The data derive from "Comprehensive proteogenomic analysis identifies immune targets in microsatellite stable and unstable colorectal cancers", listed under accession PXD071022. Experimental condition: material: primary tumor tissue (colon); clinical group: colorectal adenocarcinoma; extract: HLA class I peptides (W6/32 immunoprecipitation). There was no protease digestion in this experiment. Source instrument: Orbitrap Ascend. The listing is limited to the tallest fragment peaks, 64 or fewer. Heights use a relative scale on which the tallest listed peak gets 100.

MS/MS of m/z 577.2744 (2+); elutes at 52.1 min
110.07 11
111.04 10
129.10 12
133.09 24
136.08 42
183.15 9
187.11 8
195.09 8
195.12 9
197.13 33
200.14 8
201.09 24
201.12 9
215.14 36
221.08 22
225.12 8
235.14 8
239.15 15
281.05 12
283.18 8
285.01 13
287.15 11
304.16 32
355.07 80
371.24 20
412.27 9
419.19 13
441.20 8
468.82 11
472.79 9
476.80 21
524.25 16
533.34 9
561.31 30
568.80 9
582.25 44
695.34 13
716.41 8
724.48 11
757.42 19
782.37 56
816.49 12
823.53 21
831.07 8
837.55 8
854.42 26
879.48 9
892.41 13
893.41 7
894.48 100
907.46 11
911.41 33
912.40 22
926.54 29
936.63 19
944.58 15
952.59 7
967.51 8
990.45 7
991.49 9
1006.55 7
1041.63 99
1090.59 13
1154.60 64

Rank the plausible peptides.
EIESIYDER, 99%

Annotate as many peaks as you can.
imm(Y)	136.08
a2	215.14
b2-18	225.12
y2	304.16
y3	419.19
b4-18	441.20
y4	582.25
y5	695.34
y6	782.37
y7-18	893.41
y7	911.41

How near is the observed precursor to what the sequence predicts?
Taking 577.2722 as the calculated m/z, the error equals +3.8 ppm.

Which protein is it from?
Paired amphipathic helix protein Sin3a (SIN3A, Q96ST3), residues 752 to 760.

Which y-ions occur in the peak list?
y2, y3, y4, y5, y6 and y7.